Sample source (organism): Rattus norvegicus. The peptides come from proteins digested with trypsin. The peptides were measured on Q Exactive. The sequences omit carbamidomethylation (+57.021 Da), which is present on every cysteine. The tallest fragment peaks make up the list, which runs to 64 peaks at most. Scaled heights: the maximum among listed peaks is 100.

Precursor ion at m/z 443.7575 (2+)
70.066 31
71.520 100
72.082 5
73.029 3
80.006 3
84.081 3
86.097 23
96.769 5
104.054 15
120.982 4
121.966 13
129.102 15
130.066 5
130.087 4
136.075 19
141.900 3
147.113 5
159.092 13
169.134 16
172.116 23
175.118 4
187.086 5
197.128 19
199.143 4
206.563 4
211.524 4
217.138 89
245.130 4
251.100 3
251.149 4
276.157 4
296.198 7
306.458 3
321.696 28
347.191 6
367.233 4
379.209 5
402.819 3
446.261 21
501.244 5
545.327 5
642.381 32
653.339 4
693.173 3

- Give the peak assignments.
  217.138 a(2); 642.381 y(6); 70.066 immonium P; 321.696 y(6) 2+; 86.097 immonium L/I; 446.261 y(4); 197.128 int(PV); 169.134 int(PV-CO); 104.054 immonium M; 129.102 y(1)-H2O; 296.198 int(PVV); 347.191 y(3); 147.113 y(1); 72.082 immonium V; 545.327 y(5); 276.157 y(2); 130.087 y(1)-NH3; 367.233 int(PVVA); 245.130 b(2); 199.143 int(VV); 84.081 immonium K-NH3

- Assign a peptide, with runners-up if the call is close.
  - MIPVVAEK [0.99]

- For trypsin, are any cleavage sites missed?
  Missed cleavages: none.

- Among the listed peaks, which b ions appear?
  b2.